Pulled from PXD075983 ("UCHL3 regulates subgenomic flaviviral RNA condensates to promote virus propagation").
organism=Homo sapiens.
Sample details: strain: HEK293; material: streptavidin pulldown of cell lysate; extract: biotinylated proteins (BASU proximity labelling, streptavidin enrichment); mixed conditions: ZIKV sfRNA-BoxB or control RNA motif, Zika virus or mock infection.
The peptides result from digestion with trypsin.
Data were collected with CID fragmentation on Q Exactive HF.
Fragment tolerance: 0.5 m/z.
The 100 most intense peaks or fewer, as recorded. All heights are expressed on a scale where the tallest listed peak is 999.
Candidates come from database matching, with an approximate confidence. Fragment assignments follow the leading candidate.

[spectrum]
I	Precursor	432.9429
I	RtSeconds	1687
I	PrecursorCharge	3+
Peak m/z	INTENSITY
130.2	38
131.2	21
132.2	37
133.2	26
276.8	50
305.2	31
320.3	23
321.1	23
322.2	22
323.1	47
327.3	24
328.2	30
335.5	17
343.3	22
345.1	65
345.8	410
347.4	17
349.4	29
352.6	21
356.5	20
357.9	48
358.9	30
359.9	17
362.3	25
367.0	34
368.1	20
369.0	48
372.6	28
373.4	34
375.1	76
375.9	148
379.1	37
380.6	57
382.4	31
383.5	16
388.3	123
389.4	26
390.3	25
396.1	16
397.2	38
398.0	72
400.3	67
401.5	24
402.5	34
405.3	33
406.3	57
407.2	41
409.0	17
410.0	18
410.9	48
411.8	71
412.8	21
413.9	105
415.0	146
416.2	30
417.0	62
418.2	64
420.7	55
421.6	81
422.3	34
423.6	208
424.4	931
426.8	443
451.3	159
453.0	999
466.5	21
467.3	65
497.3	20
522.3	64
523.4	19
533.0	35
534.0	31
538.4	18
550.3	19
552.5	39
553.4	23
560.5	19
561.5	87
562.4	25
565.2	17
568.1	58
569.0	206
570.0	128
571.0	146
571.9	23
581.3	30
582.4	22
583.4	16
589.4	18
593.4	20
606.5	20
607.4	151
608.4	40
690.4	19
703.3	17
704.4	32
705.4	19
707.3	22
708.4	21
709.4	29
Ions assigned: [(426.8, "parent-18(3+)"), (345.8, "y4(2+)"), (423.6, "b6(2+)"), (451.3, "y1"), (607.4, "b3"), (415.0, "b6-18(2+)"), (388.3, "b5(2+)"), (522.3, "y2"), (608.4, "b3 iso1"), (704.4, "b4"), (593.4, "y3"), (523.4, "y2 iso1"), (705.4, "b4 iso1")]
Peptide call: SSK[TMTpro]PAAK[TMTpro] [90%]
PTMs: a TMTpro tag on K3 and a TMTpro tag on K7 | Formula: C45[13C]14H103N11[15N]4O16 | Mass error: +0.8 ppm | Bond coverage: 4 of 6 | Organism: Homo sapiens | Order taken from the database: S1-K3